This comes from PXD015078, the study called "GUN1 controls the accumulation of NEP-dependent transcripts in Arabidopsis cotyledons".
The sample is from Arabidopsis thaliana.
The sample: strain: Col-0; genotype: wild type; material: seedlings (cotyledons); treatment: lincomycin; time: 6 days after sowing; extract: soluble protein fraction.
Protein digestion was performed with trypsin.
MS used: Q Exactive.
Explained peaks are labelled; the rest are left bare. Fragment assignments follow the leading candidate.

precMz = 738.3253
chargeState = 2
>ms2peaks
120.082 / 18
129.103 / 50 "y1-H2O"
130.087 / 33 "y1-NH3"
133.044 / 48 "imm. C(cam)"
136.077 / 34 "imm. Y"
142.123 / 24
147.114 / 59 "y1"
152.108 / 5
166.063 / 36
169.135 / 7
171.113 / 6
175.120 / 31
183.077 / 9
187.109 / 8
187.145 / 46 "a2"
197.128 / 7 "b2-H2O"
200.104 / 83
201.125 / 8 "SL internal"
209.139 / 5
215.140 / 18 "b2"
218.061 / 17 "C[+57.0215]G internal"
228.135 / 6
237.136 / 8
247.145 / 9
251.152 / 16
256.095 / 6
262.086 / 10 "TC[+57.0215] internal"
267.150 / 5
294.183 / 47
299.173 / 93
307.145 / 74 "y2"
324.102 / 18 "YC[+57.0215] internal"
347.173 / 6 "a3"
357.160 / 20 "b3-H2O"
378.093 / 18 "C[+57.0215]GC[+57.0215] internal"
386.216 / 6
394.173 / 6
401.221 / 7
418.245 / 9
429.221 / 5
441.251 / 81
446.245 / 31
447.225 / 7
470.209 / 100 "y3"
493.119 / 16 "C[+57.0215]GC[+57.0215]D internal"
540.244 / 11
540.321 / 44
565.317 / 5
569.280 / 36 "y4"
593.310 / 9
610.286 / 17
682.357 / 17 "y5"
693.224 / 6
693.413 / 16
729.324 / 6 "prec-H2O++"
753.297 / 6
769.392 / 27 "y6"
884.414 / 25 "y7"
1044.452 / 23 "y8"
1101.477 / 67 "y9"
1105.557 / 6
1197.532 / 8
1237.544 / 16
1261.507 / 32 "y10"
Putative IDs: {"LTC[+57.0215]GC[+57.0215]DSLVYC[+57.0215]K": 0.99}
PTMs: carbamidomethylation on C3, carbamidomethylation on C5 and carbamidomethylation on C11 | Molecular formula: C60H98N16O21S3 | Theoretical neutral mass: 1474.6255 Da | Precursor mass error: +7.2 ppm | Share of listed intensity explained: 53% | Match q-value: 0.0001